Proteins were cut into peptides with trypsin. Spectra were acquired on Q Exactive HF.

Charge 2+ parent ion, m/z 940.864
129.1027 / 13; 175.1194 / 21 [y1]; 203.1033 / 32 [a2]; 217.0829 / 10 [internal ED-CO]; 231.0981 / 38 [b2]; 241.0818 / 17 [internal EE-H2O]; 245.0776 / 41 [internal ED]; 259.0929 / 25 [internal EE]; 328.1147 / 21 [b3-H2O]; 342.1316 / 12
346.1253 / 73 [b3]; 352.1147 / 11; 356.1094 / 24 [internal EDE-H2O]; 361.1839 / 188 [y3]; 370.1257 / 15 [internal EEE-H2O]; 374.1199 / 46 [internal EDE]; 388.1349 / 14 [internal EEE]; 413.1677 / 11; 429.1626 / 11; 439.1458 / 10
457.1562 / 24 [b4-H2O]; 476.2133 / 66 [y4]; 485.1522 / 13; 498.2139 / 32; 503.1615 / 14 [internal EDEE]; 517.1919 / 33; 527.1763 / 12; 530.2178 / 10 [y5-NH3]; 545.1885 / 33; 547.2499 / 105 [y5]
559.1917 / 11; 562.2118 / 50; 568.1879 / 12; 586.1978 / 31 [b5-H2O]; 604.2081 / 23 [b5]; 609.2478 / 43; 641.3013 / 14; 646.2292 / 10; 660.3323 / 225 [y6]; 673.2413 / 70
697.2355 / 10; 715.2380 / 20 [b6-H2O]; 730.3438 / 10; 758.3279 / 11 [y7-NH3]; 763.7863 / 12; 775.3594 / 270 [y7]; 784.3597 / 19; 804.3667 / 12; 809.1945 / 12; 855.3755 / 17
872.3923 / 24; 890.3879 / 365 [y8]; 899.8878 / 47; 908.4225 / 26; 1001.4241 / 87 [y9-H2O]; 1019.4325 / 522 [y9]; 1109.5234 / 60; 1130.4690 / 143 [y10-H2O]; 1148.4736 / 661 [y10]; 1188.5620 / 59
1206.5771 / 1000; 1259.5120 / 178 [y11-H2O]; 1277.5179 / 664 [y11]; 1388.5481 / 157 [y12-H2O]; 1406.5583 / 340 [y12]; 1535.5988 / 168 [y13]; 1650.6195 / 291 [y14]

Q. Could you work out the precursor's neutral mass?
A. Computed: 1879.713 Da. Method: (m/z − 1.00728) × 2.

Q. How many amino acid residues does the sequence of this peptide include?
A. 16 residues.

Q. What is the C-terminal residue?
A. Arginine, R.

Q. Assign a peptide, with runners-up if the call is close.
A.
1) TEDEEEEEDDLADGER: very high

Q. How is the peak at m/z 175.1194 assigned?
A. Ion: y1. m/z: 175.1194. Corresponds to the last residue (R), charge 1+.

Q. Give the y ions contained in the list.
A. y1, y3, y4, y5, y6, y7, y8, y9, y10, y11, y12, y13 and y14.

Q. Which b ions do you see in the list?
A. b2, b3 and b5.

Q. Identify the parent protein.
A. Splicing factor U2AF protein (TGVEG_308920, A0A125YHH9, Toxoplasma gondii), residues 462 to 477 (not unique: other genes encoding it, 1).